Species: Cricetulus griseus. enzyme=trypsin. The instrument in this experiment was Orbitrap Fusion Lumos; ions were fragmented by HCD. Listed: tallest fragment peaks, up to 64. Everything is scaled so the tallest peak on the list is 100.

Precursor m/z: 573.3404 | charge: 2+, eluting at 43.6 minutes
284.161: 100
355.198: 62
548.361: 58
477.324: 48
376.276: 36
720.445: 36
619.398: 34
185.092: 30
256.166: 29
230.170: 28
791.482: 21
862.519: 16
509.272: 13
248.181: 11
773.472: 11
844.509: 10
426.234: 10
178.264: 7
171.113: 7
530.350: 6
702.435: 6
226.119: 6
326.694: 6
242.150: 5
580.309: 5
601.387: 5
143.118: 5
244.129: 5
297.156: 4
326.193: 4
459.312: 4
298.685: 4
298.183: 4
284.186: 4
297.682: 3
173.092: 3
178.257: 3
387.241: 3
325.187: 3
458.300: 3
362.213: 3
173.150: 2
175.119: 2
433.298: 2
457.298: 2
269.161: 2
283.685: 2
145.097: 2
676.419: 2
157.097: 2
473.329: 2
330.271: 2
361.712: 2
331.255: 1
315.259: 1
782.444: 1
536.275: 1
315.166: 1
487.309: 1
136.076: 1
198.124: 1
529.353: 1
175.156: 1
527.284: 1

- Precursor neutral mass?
  Take the m/z, subtract 1.00728, multiply what remains by 2, and you get 1144.666 Da.

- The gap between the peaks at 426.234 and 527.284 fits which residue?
  Gap: 101.050 | Match: threonine (T) | Residue mass: 101.048

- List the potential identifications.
  (+42.01)-AAVAATAATK(+229.16)
ID confidence: 99%

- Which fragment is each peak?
  143.12,int. AV-CO
145.10,int. AT-CO
157.10,a2
171.11,int. AV
173.09,int. AT
185.09,b2
226.12,int. AAT-H2O
230.17,whole tag
242.15,int. AVA
244.13,int. AAT
256.17,a3
284.16,b3
315.17,int. AATA
355.20,b4
376.28,y1
387.24,y6-H2O++
426.23,b5
459.31,y2-H2O
477.32,y2
509.27,b6-H2O
527.28,b6
530.35,y3-H2O
548.36,y3
580.31,b7-H2O
601.39,y4-H2O
619.40,y4
702.44,y5-H2O
720.45,y5
773.47,y6-H2O
791.48,y6
844.51,y7-H2O
862.52,y7

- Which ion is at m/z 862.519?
  The m/z 862.519 peak is y7, meaning the last 7 residues (AATAATK), charge 1+.

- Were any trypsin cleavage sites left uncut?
  None.

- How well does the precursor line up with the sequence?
  Calculated m/z: 573.3400; error: +0.7 ppm.